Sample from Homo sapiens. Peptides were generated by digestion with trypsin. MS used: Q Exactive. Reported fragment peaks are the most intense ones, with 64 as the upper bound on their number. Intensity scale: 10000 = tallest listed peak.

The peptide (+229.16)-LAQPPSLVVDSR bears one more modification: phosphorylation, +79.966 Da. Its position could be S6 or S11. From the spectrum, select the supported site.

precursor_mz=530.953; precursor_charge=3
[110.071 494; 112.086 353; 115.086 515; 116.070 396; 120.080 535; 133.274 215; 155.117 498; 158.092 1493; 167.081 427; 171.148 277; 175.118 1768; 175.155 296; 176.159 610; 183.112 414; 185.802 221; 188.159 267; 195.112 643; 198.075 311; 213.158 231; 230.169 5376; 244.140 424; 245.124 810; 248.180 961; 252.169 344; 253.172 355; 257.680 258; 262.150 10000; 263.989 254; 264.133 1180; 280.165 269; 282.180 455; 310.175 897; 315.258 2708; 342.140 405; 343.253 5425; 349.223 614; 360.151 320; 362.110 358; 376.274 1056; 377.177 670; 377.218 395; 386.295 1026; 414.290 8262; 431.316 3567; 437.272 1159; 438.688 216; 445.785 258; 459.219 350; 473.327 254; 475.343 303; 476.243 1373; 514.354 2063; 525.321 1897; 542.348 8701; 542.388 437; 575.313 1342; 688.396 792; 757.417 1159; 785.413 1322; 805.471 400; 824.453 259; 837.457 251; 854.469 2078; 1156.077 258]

Position of the modification: S6. Written out: (+229.16)-LAQPPS(+79.97)LVVDSR. A modification at S6 accounts for y2+ at 262.150, y4+ at 476.243 and y5+ at 575.313, whereas one at S11 does not.

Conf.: high, 99%
Peak labels: 112.09 immonium R-NH3; 158.09 y1-NH3+; 175.12 y1+; 195.11 int. PP; 213.16 int. LV; 230.17 intact tag; 244.14 y2-H2O+; 245.12 y2-NH3+; 262.15 y2+; 315.26 a1+; 343.25 b1+; 360.15 y3-NH3+; 362.11 int. PPS(+79.97); 377.18 y3+; 386.30 a2+; 414.29 b2+; 459.22 y4-NH3+; 476.24 y4+; 514.35 a3+; 525.32 b3-NH3+; 542.35 b3+; 575.31 y5+; 688.40 y6+; 757.42 y7-H3PO4+; 805.47 b6-H3PO4+; 854.47 y8-H3PO4+